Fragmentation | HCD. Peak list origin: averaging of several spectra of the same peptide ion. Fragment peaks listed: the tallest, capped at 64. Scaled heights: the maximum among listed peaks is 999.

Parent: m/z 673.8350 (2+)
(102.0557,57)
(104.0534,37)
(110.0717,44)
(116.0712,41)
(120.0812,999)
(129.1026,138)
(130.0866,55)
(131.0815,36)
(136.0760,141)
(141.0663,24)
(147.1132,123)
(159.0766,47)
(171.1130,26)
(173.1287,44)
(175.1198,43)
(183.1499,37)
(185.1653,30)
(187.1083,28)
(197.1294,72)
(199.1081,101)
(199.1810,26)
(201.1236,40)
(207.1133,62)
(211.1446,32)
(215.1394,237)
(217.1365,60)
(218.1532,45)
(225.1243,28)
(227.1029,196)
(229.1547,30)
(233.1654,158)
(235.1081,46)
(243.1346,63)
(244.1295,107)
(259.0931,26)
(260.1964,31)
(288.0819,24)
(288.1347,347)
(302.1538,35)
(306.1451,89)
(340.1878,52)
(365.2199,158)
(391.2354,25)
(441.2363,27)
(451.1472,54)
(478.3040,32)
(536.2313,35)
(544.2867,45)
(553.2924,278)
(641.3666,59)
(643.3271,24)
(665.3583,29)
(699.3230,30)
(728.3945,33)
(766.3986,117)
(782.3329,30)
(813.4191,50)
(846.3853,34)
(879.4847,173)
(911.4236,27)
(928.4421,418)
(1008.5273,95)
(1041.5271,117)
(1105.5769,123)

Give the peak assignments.
y1 at 147.1132, y2 at 218.1532, y3 at 365.2199, y4 at 478.3040, y5 at 641.3666, y7 at 813.4191, y8 at 928.4421, y9 at 1041.5271, b2 at 159.0766, b3 at 306.1451, y1-H2O at 129.1026, y1-NH3 at 130.0866, y2-NH3 at 201.1236, y8-NH3 at 911.4236, b2-H2O at 141.0663, b3-H2O at 288.1347, a2 at 131.0815, int. SF-CO at 207.1133, int. SF at 235.1081, int. N[Deamidated]GD at 288.0819, int. N[Deamidated]GDY at 451.1472, F immonium at 120.0812, Y immonium at 136.0760

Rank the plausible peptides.
ASFLN[Deamidated]GDYIFAK
Confidence in the match: confident

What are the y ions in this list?
y1, y2, y3, y4, y5, y7, y8 and y9.